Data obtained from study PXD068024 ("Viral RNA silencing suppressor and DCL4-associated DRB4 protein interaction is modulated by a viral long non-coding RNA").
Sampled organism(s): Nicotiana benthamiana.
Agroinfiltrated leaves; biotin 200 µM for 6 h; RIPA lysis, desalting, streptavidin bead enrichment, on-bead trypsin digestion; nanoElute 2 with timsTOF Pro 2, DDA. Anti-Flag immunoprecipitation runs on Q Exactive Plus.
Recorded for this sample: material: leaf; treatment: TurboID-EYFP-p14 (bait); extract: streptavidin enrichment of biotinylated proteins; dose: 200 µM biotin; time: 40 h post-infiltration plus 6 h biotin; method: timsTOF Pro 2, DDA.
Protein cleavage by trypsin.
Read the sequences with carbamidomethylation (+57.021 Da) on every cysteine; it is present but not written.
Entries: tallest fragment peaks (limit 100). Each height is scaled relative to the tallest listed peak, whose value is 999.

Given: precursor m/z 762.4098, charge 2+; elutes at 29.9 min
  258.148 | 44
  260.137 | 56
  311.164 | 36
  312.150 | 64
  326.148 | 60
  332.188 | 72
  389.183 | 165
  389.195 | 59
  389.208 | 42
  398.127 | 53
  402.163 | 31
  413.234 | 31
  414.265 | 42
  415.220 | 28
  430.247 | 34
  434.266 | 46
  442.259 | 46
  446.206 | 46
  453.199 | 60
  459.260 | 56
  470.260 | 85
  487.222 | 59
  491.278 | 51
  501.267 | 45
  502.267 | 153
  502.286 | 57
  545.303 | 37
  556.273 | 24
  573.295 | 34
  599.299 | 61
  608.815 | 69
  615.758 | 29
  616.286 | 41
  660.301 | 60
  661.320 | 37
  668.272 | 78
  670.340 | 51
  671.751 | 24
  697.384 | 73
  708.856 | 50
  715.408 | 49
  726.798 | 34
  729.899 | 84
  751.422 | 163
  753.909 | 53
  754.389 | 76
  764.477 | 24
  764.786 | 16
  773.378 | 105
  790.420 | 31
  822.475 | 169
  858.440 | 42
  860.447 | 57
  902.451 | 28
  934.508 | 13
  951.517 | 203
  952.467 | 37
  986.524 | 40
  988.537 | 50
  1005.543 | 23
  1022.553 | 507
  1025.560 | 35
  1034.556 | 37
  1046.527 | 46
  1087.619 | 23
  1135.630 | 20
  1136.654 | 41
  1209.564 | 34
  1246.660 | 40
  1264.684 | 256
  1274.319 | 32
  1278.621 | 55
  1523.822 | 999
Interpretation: MKEIAEAFLGSTVK - almost certain
Modified residues: none; Explained intensity: 37%; Backbone bonds with an ion: 9 of 13; Precursor neutral mass: 1522.805 Da; Order not fixed by the main ion series: M1-K2, F8-L9, S11-T12, V13-K14
Interpreted peaks: b3+ 389.183; y4+ 434.266; y5+ 491.278; b4+ 502.267; b5-NH3+ 556.273; y7+ 751.422; prec-NH3++ 753.909; b7+ 773.378; y8+ 822.475; b8-H2O+ 902.451; y9+ 951.517; y10-NH3+ 1005.543; y10+ 1022.553; y11+ 1135.630; y12-H2O+ 1246.660; y12+ 1264.684; b12+ 1278.621